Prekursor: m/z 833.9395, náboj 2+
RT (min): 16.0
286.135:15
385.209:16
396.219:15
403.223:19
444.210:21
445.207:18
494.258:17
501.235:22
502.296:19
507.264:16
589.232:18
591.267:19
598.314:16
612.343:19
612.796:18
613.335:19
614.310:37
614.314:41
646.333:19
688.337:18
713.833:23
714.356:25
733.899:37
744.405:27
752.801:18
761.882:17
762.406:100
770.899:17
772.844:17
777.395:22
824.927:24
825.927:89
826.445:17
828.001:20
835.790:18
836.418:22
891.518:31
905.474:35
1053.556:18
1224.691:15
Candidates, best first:
  AEKDGLYKPYVQQK - 0.99
Elemental formula: C76H119N19O23 | Cleavages seen: 7 of 13 | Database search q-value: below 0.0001 | Residues the ladder does not order: A1-E2, K3-D4, Y7-K8, P9-Y10, Q12-K14
Fragment assignments:
762.406: y6
614.314: b6
733.899: y12++
905.474: b8
824.927: precursor-H2O++
501.235: b5
444.210: b4
612.343: y10++
502.296: y4
403.223: y3
1053.556: y8
688.337: b12-NH3++

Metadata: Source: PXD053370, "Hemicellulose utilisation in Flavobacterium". The sample was obtained from Flavobacterium sp. F52. Cultures harvested at mid-late growth, lysed by boiling in LDS buffer, single SDS-PAGE gel band excised, reduced/alkylated, trypsin digested; nanoLC-ESI-MS/MS on Orbitrap Fusion, 60 min gradient, 25 cm column; MaxQuant LFQ. Conditions of this sample: material: whole cells; medium: minimal A medium with glucose. The enzyme used for digestion was trypsin. Data acquired on Orbitrap Fusion.